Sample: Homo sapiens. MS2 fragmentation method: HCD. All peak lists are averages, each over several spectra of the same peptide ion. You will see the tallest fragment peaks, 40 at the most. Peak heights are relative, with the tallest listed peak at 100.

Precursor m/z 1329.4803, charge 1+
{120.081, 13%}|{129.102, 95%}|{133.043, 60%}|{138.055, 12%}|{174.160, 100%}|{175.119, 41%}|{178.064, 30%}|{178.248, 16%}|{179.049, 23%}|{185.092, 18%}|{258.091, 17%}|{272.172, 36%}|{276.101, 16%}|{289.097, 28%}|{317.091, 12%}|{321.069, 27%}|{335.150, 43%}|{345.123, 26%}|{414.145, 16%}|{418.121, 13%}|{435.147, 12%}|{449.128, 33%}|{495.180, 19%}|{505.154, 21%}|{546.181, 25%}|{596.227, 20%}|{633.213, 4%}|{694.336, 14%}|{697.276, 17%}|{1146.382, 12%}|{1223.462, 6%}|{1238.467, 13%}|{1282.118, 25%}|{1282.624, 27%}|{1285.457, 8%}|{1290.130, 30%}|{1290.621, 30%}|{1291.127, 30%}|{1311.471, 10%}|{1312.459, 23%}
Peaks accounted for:
y1 175.119
y2 335.150
y3 495.180
y4 596.227
y5 697.276
b2 185.092
b3 345.123
b4 505.154
b5 633.213
p-18 1311.471
p-17 1312.459
internal-C[+57.0215]C[+57.0215]Q 449.128
imm C(cam) 133.043
Putative peptide: PSC[+57.0215]C[+57.0215]QTTC[+57.0215]C[+57.0215]R
Match confidence: firm, 99%
Also possible: none in contention
Calculated monoisotopic mass: 1328.4730 Da
Share of listed intensity explained: 33%
Bonds covered: 8 of 9